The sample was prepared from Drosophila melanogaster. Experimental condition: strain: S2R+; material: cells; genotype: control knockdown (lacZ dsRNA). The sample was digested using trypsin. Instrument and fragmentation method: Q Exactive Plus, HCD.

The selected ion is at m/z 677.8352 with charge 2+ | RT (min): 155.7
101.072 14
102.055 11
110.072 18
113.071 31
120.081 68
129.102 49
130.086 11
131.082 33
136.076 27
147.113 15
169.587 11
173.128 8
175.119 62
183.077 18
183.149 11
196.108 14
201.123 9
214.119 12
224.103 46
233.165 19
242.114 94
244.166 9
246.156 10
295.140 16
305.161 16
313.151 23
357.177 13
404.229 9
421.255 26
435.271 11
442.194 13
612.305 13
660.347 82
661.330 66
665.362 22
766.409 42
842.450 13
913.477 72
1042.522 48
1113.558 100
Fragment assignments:
* 101.07 = immonium Q
* 102.06 = immonium E
* 120.08 = immonium F
* 175.12 = y1+
* 214.12 = a2+
* 224.10 = b2-H2O+
* 242.11 = b2+
* 295.14 = b3-H2O+
* 313.15 = b3+
* 435.27 = y3+
* 442.19 = b4+
* 612.31 = y10-H2O++
* 665.36 = y5+
* 766.41 = y6+
* 913.48 = y7+
* 1042.52 = y8+
* 1113.56 = y9+
Candidates, best first: {"(+42.01)-AQAEFTTEFLR": 0.85}
Mods: acetylation on the N-terminus
Formula: C61H91N15O20
Calculated monoisotopic mass: 1353.6565 Da
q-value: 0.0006
Taxon: Drosophila melanogaster
Residues whose order the peaks leave open: A1-Q2, T7-E8, F9-L10